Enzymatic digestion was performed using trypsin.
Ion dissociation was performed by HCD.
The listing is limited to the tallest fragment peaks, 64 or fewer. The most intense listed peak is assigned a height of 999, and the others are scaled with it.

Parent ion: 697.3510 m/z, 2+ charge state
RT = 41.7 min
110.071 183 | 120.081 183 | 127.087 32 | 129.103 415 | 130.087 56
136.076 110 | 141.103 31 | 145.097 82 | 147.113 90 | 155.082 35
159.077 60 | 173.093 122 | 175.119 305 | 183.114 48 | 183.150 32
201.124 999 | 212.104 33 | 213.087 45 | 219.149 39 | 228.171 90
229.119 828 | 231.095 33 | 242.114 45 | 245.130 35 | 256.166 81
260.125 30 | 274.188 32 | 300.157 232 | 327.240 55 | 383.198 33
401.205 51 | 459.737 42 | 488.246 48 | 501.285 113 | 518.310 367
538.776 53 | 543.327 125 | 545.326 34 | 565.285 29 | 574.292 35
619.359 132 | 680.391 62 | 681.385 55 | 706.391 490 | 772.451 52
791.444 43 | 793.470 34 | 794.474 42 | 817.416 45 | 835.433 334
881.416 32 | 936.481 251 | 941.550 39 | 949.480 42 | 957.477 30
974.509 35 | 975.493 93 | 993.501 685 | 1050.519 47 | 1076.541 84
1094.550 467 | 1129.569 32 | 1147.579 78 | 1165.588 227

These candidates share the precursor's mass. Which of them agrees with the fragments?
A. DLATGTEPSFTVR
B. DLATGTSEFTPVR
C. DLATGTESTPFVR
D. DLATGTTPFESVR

C = DLATGTESTPFVR. Matched ions (b and y): 11 for A, 11 for B, 13 for C and 10 for D.

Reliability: 99%
Fragment matches: 175.119 y1, 274.188 y2, 518.310 y4, 619.359 y5, 706.391 y6, 835.433 y7, 936.481 y8, 993.501 y9, 1094.550 y10, 1165.588 y11, 229.119 b2, 300.157 b3, 401.205 b4, 501.285 y4-NH3, 817.416 y7-H2O, 459.737 y8-H2O²⁺, 975.493 y9-H2O, 488.246 y9-H2O²⁺, 1076.541 y10-H2O, 538.776 y10-H2O²⁺, 1147.579 y11-H2O, 574.292 y11-H2O²⁺, 201.124 a2, 145.097 internal AT-CO, 155.082 internal AT-H2O, 159.077 internal TG, 173.093 internal AT, 242.114 internal TGT-H2O, 245.130 internal PF, 260.125 internal TGT, 120.081 F immonium